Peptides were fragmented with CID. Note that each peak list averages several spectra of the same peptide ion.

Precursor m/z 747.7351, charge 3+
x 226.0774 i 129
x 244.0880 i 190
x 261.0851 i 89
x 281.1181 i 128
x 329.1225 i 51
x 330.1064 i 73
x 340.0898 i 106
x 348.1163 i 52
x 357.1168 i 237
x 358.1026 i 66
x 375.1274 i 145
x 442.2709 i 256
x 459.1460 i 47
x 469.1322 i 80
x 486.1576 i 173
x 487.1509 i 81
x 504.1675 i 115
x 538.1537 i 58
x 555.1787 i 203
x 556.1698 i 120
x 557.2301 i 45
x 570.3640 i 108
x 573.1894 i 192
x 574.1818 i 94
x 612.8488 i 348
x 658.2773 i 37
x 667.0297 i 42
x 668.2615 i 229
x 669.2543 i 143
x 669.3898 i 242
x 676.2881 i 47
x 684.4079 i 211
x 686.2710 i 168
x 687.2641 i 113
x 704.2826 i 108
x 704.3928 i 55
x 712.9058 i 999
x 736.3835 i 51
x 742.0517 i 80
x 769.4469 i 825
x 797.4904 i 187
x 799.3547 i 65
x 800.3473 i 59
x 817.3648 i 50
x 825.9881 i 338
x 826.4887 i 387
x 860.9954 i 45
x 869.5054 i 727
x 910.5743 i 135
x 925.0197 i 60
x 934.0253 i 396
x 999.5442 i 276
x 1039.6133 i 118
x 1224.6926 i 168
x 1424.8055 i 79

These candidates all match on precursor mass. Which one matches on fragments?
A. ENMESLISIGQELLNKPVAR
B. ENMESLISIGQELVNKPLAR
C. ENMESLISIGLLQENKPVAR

Choice A (ENMESLISIGQELLNKPVAR). Totals of matched b and y ions: 21 for A, 18 for B and 18 for C.

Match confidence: confident
What each peak is: b2-H2O (226.0774), b2 (244.0880), internal-ME (261.0851), internal-MES-H2O (330.1064), internal-MES (348.1163), b3-H2O (357.1168), b3-NH3 (358.1026), b3 (375.1274), y4 (442.2709), b4-H2O (486.1576), b4 (504.1675), y5 (570.3640), b5-H2O (573.1894), y11^2 (612.8488), y12^2 (669.3898), a6 (676.2881), y6 (684.4079), b6-H2O (686.2710), b6-H2O iso1 (687.2641), b6 (704.2826), y13-NH3^2 (704.3928), y13^2 (712.9058), parent-NH3^3 (742.0517), y14^2 (769.4469), y7 (797.4904), b7-H2O (799.3547), b7-H2O iso1 (800.3473), b7 (817.3648), y15^2 (825.9881), y15^2 iso1 (826.4887), y16-NH3^2 (860.9954), y16^2 (869.5054), y8 (910.5743), y17-H2O^2 (925.0197), y17^2 (934.0253), y18^2 (999.5442), y9 (1039.6133), y11 (1224.6926), y13 (1424.8055)